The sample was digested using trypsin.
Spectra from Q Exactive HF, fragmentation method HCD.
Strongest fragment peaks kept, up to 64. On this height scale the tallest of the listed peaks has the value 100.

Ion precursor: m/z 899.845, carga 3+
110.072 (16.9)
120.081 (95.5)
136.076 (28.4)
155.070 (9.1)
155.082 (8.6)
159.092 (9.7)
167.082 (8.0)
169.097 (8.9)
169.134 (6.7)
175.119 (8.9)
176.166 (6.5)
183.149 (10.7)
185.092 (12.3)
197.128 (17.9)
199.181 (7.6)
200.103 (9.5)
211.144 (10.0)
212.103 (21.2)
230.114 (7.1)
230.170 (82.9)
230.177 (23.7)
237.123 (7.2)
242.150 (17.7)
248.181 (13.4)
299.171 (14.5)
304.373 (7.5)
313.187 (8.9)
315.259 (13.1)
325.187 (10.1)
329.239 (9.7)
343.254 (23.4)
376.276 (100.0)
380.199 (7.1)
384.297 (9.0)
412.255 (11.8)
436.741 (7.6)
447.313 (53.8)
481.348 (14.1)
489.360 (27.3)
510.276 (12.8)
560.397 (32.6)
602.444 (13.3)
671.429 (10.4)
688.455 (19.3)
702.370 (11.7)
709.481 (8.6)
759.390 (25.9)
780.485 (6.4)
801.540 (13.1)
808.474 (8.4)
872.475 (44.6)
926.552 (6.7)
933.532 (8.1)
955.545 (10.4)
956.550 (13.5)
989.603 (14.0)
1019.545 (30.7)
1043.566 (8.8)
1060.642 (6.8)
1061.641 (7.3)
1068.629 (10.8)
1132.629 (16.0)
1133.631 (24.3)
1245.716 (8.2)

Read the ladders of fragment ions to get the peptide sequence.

The precursor is at m/z 899.845, its charge is 3+, and its neutral mass is 2696.513 Da.

Starting from water plus a proton (19.018), the y series reads from the C-terminus:
y1 376.276: +357.258 = K(+229.16)
y2 447.313: +71.037 = A
y3 560.397: +113.084 = L/I
y4 688.455: +128.058 = Q
y5 801.540: +113.085 = L/I
y7 989.603: +188.063 = a gap that could be G + M, or S + T
y8 1060.642: +71.039 = A
From: last y ion; to: whole peptide (MH+); difference: 1636.88 = a stretch that the mass alone does not identify

Starting from a proton (1.007), the b series reads from the N-terminus:
b1 343.254: +342.247 = L/I with the terminal +229.16
b? 702.370: +359.116 = a stretch that the mass alone does not identify
b? 759.390: +57.020 = G
b? 872.475: +113.085 = L/I
b? 1019.545: +147.070 = F
b? 1132.629: +113.084 = L/I
b? 1245.716: +113.087 = L/I

Between the cleavages of b 1245.716 and y 1060.642, by the precursor mass: 392.17 = a stretch that the mass alone does not identify

That gives [TMT6plex]-L<gap 359.116>GLFLL<gap 392.17>A<gap 188.063>LQLAK[TMT6plex]; these steps do not settle the rest. I and L are not distinguished.

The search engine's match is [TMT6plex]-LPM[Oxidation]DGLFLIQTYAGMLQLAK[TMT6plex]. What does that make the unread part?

Gap 359.116 -> PM[Oxidation]D (359.115)
Gap 392.17 -> QTY (392.170)
Gap 188.063 -> GM (188.062)
The whole peptide comes to 2696.505 Da, against 2696.513 measured.

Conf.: high
Peak identities: 376.276 is y1+, 447.313 is y2+, 560.397 is y3+, 688.455 is y4+, 801.540 is y5+, 989.603 is y7+, 1060.642 is y8+, 343.254 is b1+, 702.370 is b4+, 759.390 is b5+, 872.475 is b6+, 1019.545 is b7+, 1132.629 is b8+, 1245.716 is b9+, 671.429 is y4-NH3+, 808.474 is b6-CH4SO+, 955.545 is b7-CH4SO+, 1068.629 is b8-CH4SO+, 315.259 is a1+, 212.103 is internal-QT-H2O, 230.114 is internal-QT, 242.150 is internal-IQ, 313.187 is internal-QLA, 120.081 is immonium F, 136.076 is immonium Y, 230.170 is tag ion, 1061.641 is y8+ M+1